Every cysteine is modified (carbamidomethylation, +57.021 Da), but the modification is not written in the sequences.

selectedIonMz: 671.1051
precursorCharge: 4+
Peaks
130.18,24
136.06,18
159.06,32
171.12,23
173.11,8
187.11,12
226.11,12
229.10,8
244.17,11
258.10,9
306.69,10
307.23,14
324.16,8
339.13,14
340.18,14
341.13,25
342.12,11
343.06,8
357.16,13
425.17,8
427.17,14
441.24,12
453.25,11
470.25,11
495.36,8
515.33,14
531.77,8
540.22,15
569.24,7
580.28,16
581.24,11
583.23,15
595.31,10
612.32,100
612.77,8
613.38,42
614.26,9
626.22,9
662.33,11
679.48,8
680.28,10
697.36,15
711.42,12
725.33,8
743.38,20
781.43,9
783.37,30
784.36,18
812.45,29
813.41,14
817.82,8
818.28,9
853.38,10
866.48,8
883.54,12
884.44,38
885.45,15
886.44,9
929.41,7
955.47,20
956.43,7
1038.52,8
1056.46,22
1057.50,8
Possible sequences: {"QEVIQVSSKPMIVWTATLSSDHPK": "99%"}
Molecular formula: C119H193N31O37S
Calculated monoisotopic mass: 2680.3894 Da
Precursor error: +0.7 ppm
Explained intensity: 35%
Bond coverage: 10 of 23
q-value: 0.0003
Protein: Uncharacterized protein (Tery_2900, Q110K6)
Measured neutral mass: 2680.391 Da
Fragment ions:
884.44	y8+
159.06	imm(W)
783.37	y7+
1056.46	y10+
955.47	y9+
580.28	b5-H2O+
697.36	b6+
885.45	y8+ M+1
583.23	y5+
339.13	b3-H2O+
357.16	b3+
226.11	y2-H2O+
711.42	b13-H2O++
470.25	b4+
453.25	b4-NH3+
244.17	y2+
853.38	b8-H2O+
258.10	b2+
866.48	y8-H2O+
1038.52	y10-H2O+
1057.50	y10+ M+1
956.43	y9+ M+1

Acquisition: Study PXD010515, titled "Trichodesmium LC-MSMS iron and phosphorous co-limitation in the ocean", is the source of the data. The sample was sourced from Trichodesmium erythraeum IMS101. Trichodesmium erythraeum IMS101 was grown under replete, iron-limited, phosphorus-limited and Fe/P co-limited conditions. Cell lines had been selected under 380 or 750 ppm CO2 for about 7 years. The study compares label-free proteomes across nutrient and CO2 treatments with three biological replicates each. Recorded for this sample: strain: IMS101. Protease used: trypsin. The mass spectrometer used for acquisition was Orbitrap Fusion. Fragment masses are of low resolution, good to about 0.5 m/z.